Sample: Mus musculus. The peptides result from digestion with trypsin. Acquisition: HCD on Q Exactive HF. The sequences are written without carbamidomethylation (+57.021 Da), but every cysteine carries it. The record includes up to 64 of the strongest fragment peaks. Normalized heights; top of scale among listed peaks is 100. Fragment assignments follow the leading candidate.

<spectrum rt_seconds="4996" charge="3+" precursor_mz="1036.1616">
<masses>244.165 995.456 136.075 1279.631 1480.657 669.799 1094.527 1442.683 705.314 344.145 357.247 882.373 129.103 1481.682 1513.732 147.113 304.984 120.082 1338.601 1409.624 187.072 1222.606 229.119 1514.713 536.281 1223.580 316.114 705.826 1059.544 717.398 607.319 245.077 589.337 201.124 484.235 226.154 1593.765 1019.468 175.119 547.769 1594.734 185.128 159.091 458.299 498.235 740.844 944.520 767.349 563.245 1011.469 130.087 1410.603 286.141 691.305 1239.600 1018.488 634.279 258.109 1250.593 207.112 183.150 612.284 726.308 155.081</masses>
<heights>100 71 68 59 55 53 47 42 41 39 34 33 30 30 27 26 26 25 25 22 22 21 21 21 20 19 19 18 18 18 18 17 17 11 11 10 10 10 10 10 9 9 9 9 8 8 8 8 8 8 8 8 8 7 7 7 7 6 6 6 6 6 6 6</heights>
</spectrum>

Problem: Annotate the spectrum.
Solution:
- 147.113: y1 +K
- 244.165: y2 +P
- 357.247: y3 +L
- 458.299: y4 +T
- 589.337: y5 +M
- 717.398: y6 +Q
- 944.520: y8 +NI
- 1059.544: y9 +N(+0.98)
- 1222.606: y10 +Y
- 1279.631: y11 +G
- 1442.683: y12 +Y
- 1513.732: y13 +A
- 1250.593: y22(2+)
- 187.072: b2 +AD
- 286.141: b3 +V
- 536.281: b5 +IH
- 607.319: b6 +A
- 767.349: b7 +C
- 882.373: b8 +D
- 995.456: b9 +I
- 498.235: b9(2+)
- 1094.527: b10 +V
- 547.769: b10(2+)
- 1223.580: b11 +E
- 612.284: b11(2+)
- 1338.601: b12 +D
- 669.799: b12(2+)
- 1409.624: b13 +A
- 705.314: b13(2+)
- 1480.657: b14 +A
- 740.844: b14(2+)
- 1593.765: b15 +I
- 129.103: y1-18
- 130.087: y1-17
- 226.154: y2-18
- 185.128: int. AI
- 201.124: int. DI-28
- 229.119: int. DI
- 245.077: int. ED
- 258.109: int. DAA
- 316.114: int. EDA
- 344.145: int. VED
- 136.075: Y immonium

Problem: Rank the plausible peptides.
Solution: ADVIHACDIVEDAAIAYGYN(+0.98)NIQMTLPK, 0.95; else ADVIHACDIVEDAAIAYGYNN(+0.98)IQMTLPK, 0.05

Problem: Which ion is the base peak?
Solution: The m/z 244.165 peak is y2, meaning the last 2 residues (PK), charge 1+.

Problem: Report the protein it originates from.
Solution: Phenylalanine--tRNA ligase beta subunit (Farsb, Q9WUA2), residues 356 to 383.

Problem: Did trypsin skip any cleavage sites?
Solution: Zero missed sites.

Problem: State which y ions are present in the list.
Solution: y1, y2, y3, y4, y5, y6, y8, y9, y10, y11, y12, y13 and y22.